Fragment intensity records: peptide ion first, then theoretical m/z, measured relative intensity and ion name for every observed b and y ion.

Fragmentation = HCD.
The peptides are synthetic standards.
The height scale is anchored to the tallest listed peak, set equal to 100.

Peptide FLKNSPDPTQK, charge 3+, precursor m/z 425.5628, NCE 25
147.11	5	y_1
237.14	37	y_4^2+
261.16	12	b_2
275.17	6	y_2
295.67	5	b_5^2+
343.18	22	y_6^2+
344.19	3	b_6^2+
376.22	9	y_3
386.70	2	y_7^2+
389.25	1	b_3
401.71	30	b_7^2+
473.27	100	y_4
503.30	5	b_4
507.76	39	y_9^2+
564.31	24	y_10^2+
588.30	11	y_5
590.33	19	b_5
685.35	9	y_6
772.38	2	y_7
802.41	6	b_7
886.43	6	y_8

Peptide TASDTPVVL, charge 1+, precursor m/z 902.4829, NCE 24
231.17	3	y_2
375.15	3	b_4
427.29	100	y_4
476.20	24	b_5
528.34	7	y_5
573.25	5	b_6
643.37	1	y_6
672.32	37	b_7
730.40	5	y_7
771.39	77	b_8

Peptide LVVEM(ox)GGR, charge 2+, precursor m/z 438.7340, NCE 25
213.16	42	b_2
289.16	3	y_3
312.23	4	b_3
332.66	23	y_6^2+
382.19	4	y_7^2+
436.20	9	y_4
565.24	27	y_5
664.31	100	y_6
763.38	9	y_7

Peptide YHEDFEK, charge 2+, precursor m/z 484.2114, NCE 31
147.11	29	y_1
276.16	6	y_2
301.13	51	b_2
402.68	100	y_6^2+
423.22	14	y_3
430.17	9	b_3
538.25	6	y_4
545.20	11	b_4
667.29	46	y_5
692.27	6	b_5
804.35	15	y_6
821.31	6	b_6

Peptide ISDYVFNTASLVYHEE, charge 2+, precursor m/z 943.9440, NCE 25
148.06	9	y_1
201.12	10	b_2
316.15	40	b_3
414.16	28	y_3
479.21	41	b_4
577.23	36	y_4
578.28	38	b_5
676.29	39	y_5
725.35	11	b_6
789.38	16	y_6
839.39	10	b_7
876.41	36	y_7
940.44	8	b_8
947.45	31	y_8
1048.49	35	y_9
1162.54	60	y_10
1309.61	100	y_11
1408.67	21	y_12

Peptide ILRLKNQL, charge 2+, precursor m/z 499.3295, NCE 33
132.10	18	y_1
227.18	9	b_2
260.16	15	y_2
312.73	3	b_5^2+
369.75	38	b_6^2+
374.20	9	y_3
383.28	44	b_3
433.78	38	b_7^2+
442.79	100	y_7^2+
496.36	24	b_4
502.30	9	y_4
615.38	6	y_5
624.46	91	b_5
738.50	53	b_6
771.48	32	y_6
866.56	6	b_7
884.57	26	y_7

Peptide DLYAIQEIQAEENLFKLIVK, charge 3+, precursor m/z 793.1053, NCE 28
147.11	14	y_1
229.12	76	b_2
246.18	28	y_2
359.27	15	y_3
392.18	97	b_3
463.22	86	b_4
472.35	13	y_4
552.34	2	y_9^2+
576.30	11	b_5
600.44	9	y_5
616.87	4	y_10^2+
652.38	9	y_11^2+
704.36	2	b_6
716.41	17	y_12^2+
747.51	11	y_6
772.96	34	y_13^2+
833.40	4	b_7
837.48	49	y_14^2+
860.60	4	y_7
901.51	100	y_15^2+
958.05	80	y_16^2+
974.64	9	y_8
993.57	78	y_17^2+
1074.55	1	b_9
1075.10	51	y_18^2+
1103.68	11	y_9
1232.72	15	y_10
1303.76	18	y_11
1431.82	13	y_12
1544.90	3	y_13
1673.95	3	y_14

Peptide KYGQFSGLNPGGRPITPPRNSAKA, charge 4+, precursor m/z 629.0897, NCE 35
218.15	9	y_2
292.17	10	b_2
349.19	1	b_3
376.22	6	y_4
384.69	3	b_7^2+
420.74	5	y_8^2+
506.95	18	y_15^3+
544.97	4	y_16^3+
623.33	3	b_18^3+
624.31	5	b_5
654.38	6	y_12^2+
681.85	3	b_13^2+
682.89	4	y_13^2+
711.40	11	y_14^2+
713.38	1	b_20^3+
730.38	1	b_14^2+
742.39	6	b_21^3+
743.42	6	y_7
759.93	100	y_15^2+
766.07	12	b_22^3+
768.37	30	b_7
786.92	3	b_15^2+
808.77	4	b_23^3+
816.95	30	y_16^2+
837.44	4	b_16^2+
840.47	8	y_8
873.49	5	y_17^2+
881.45	14	b_8
902.00	15	y_18^2+
941.52	1	y_9
945.52	20	y_19^2+
995.49	6	b_9
1019.05	14	y_20^2+
1148.60	1	b_22^2+
1151.65	5	y_11

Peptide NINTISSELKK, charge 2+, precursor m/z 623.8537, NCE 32
147.11	8	y_1
228.13	41	b_2
275.21	8	y_2
342.18	10	b_3
388.29	5	y_3
402.74	1	y_7^2+
443.22	10	b_4
453.27	2	y_8^2+
510.29	16	y_9^2+
517.33	2	y_4
556.31	2	b_5
566.83	7	y_10^2+
604.37	9	y_5
691.40	43	y_6
804.48	25	y_7
905.53	27	y_8
1019.57	100	y_9

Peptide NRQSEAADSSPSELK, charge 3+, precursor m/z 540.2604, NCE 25
147.11	6	y_1
260.20	9	y_2
271.15	5	b_2
287.17	22	y_5^2+
308.15	15	b_5^2+
330.68	8	y_6^2+
343.66	42	b_6^2+
374.20	3	y_7^2+
379.18	35	b_7^2+
389.24	1	y_3
399.21	7	b_3
431.71	6	y_8^2+
436.70	33	b_8^2+
467.23	6	y_9^2+
476.27	5	y_4
480.21	22	b_9^2+
486.24	11	b_4
502.75	4	y_10^2+
523.73	3	b_10^2+
573.32	100	y_5
615.28	59	b_5
660.36	41	y_6
680.29	2	b_13^2+
686.32	80	b_6
747.39	58	y_7
757.36	30	b_7
862.42	74	y_8
872.39	13	b_8
933.45	22	y_9
959.42	4	b_9
1004.49	7	y_10
1046.45	6	b_10

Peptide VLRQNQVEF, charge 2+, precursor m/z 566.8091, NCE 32
166.09	47	y_1
213.16	6	b_2
295.13	8	y_2
306.18	10	b_5^2+
369.26	10	b_3
370.21	62	b_6^2+
394.20	2	y_3
419.75	8	b_7^2+
484.27	4	b_8^2+
497.32	6	b_4
611.36	24	b_5
739.42	100	b_6
838.49	62	b_7
920.46	10	y_7
967.53	33	b_8
1033.54	2	y_8

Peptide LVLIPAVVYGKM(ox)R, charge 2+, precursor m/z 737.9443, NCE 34
175.12	4	y_1
213.16	100	b_2
326.24	88	b_3
434.74	3	y_7^2+
439.33	4	b_4
470.26	2	y_8^2+
507.27	4	y_4
518.78	39	y_9^2+
575.33	4	y_10^2+
631.87	1	y_11^2+
670.33	8	y_5
769.40	9	y_6
868.47	5	y_7
939.51	5	y_8
1036.56	76	y_9
1149.64	3	y_10
1262.73	4	y_11

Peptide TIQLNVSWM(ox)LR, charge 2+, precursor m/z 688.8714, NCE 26
175.12	7	y_1
215.14	29	b_2
288.20	6	y_2
343.20	61	b_3
435.24	12	y_3
456.28	12	b_4
461.23	1	y_7^2+
570.32	9	b_5
581.81	37	y_9^2+
621.32	25	y_4
638.35	3	y_10^2+
669.39	13	b_6
708.35	100	y_5
756.43	1	b_7
807.42	41	y_6
921.46	84	y_7
1034.55	66	y_8
1162.60	49	y_9

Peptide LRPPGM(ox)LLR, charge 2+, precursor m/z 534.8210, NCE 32
175.12	100	y_1
270.19	53	b_2
334.68	21	b_6^2+
400.23	34	y_7^2+
521.32	15	b_5
668.35	20	b_6
702.40	13	y_6
781.44	29	b_7
799.45	41	y_7
894.52	18	b_8